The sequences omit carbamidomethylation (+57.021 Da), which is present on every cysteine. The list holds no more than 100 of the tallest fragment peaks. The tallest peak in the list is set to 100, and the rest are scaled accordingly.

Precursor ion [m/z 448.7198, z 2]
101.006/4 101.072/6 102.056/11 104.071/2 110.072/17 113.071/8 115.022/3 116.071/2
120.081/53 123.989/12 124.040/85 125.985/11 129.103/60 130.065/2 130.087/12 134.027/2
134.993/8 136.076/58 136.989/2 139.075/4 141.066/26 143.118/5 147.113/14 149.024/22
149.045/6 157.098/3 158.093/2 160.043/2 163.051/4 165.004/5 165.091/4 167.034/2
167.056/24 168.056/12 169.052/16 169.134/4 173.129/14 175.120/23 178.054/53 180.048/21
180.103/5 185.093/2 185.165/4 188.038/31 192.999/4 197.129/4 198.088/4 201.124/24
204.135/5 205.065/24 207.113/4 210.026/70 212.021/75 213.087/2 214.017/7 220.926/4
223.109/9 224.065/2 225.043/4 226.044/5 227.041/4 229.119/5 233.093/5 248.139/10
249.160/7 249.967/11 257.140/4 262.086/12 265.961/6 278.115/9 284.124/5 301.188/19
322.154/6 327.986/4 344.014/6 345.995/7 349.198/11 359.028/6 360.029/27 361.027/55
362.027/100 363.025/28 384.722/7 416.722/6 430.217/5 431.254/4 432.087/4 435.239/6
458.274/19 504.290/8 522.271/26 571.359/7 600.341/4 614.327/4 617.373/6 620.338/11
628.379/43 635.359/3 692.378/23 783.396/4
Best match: GM[Oxidation]GLSLM[Oxidation]R (confidence 0.90)
PTMs: oxidation on M2 and oxidation on M7 | Precursor error: -0.6 ppm | Backbone bonds with an ion: 6 of 7 | From protein: Fatty acid synthase (FASN, P49327) | Measured neutral mass: 895.425 Da | Residues whose order the peaks leave open: G1-M2
Peaks accounted for: y1 at 175.120; y2 at 322.154; y3 at 435.239; y4 at 522.271; y5 at 635.359; y6 at 692.378; b2 at 205.065; b3 at 262.086; y1-NH3 at 158.093; y4-CH4SO at 458.274; y5-CH4SO at 571.359; y6-CH4SO at 628.379; b2-CH4SO at 141.066; b3-CH4SO at 198.088; p-CH4SO²⁺ at 416.722

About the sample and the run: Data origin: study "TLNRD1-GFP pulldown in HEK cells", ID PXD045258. Sample organism: Homo sapiens. The sample: strain: HEK293T; material: cell lysate; genotype: transient expression of GFP; treatment: GFP bait (control); medium: DMEM with 10% fetal bovine serum; extract: GFP-Trap pulldown. Protease: trypsin. How were the spectra acquired? On Orbitrap Fusion Lumos, using HCD.